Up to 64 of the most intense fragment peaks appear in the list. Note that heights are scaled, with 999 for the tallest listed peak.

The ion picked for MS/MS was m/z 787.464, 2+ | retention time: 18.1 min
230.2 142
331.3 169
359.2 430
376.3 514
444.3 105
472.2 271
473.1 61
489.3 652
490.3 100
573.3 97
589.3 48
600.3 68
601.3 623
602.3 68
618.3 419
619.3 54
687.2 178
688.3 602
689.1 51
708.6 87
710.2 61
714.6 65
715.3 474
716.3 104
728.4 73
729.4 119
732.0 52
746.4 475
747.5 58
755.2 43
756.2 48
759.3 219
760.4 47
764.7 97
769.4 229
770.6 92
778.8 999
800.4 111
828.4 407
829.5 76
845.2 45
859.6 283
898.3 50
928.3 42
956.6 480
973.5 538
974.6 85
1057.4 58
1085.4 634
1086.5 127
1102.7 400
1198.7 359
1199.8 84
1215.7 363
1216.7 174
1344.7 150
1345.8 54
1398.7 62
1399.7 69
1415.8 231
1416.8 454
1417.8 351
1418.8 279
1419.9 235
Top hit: (+229.16)-ELENLQELK(+229.16)
Probability: 90%
Modified residues: a TMT 6/10/11-plex tag on the N-terminus and a TMT 6/10/11-plex tag on K9; Matched intensity: 70%; Bonds covered: 8 of 8; Neutral mass: 1572.913 Da; Residues the ladder does not order: none
Peak labels: 331.3 = a1, 359.2 = b1, 376.3 = y1, 444.3 = a2, 472.2 = b2, 473.1 = b2 iso1, 489.3 = y2, 490.3 = y2 iso1, 573.3 = a3, 601.3 = b3, 602.3 = b3 iso1, 618.3 = y3, 619.3 = y3 iso1, 715.3 = b4, 716.3 = b4 iso1, 728.4 = y4-18, 729.4 = y4-17, 746.4 = y4, 747.5 = y4 iso1, 778.8 = precursor-18^2, 828.4 = b5, 829.5 = b5 iso1, 859.6 = y5, 956.6 = b6, 973.5 = y6, 974.6 = y6 iso1, 1085.4 = b7, 1086.5 = b7 iso1, 1102.7 = y7, 1198.7 = b8, 1199.8 = b8 iso1, 1215.7 = y8, 1216.7 = y8 iso1

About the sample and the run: The specimen is from Homo sapiens. Sample conditions: material: cells (streptavidin-enriched proximity-labeled proteins); genotype: doxycycline-inducible AT1R-APEX overexpression; extract: biotin-streptavidin enrichment; method: TMT multiplexed labeling, Orbitrap. Digestion enzyme: trypsin. Precursors were fragmented using CID. Low-resolution MS/MS; allow 0.5 m/z on fragment masses.